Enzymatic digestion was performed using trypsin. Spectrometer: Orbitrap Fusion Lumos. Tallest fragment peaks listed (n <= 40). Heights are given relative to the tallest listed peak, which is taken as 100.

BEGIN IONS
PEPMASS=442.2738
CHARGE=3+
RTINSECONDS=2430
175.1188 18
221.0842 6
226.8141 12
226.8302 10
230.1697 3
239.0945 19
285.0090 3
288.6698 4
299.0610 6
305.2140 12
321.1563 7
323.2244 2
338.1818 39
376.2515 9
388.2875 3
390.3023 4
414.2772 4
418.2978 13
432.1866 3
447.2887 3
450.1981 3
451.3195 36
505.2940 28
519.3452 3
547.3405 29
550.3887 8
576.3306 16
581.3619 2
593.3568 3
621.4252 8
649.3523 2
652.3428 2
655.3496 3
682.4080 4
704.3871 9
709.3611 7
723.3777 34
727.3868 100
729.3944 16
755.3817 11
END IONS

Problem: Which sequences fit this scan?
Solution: [+304.2071]-AEAQAVK[+304.2071], 0.99

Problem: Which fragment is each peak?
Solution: 451.3195 -> y1, 550.3887 -> y2, 621.4252 -> y3, 376.2515 -> b1, 505.2940 -> b2, 576.3306 -> b3, 704.3871 -> b4, 305.2140 -> whole tag

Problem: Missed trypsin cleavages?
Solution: Missed cleavages: none.

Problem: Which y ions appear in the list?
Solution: y1, y2 and y3.